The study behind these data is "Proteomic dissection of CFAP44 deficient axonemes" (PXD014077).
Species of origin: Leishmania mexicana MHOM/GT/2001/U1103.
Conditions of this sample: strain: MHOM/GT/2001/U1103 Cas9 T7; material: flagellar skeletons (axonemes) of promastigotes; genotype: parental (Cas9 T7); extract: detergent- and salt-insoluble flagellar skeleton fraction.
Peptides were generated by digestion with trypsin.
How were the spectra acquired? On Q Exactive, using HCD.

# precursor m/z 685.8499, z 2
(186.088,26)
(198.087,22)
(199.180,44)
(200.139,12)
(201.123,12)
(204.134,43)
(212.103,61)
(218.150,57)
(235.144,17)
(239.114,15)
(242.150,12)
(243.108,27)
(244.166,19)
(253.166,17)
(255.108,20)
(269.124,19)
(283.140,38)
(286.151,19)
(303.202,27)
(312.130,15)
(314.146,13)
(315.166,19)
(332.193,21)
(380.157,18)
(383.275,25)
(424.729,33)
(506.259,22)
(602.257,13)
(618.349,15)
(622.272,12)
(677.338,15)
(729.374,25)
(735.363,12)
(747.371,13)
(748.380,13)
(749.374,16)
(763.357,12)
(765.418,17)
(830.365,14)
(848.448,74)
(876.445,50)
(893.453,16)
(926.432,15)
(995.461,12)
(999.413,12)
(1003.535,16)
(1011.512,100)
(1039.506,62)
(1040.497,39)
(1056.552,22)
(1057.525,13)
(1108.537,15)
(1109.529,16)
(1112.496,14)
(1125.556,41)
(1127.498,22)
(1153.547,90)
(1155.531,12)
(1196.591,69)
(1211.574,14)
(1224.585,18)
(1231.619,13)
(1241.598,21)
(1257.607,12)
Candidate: LGGSGSVAAPNQNAK
Estimated confidence: 60%
Neutral mass: 1369.685 Da
Fragment ions:
218.15  y2
332.19  y3
1056.55  y11
1257.61  y14
315.17  b4
1039.51  b12
1153.55  b13
1224.59  b14
201.12  y2-NH3
1125.56  y12-H2O
893.45  b11-H2O
200.14  a3
1011.51  a12
1196.59  a14
677.34  precursor-NH3++
242.15  internal VAA
283.14  internal APN
314.15  internal QNA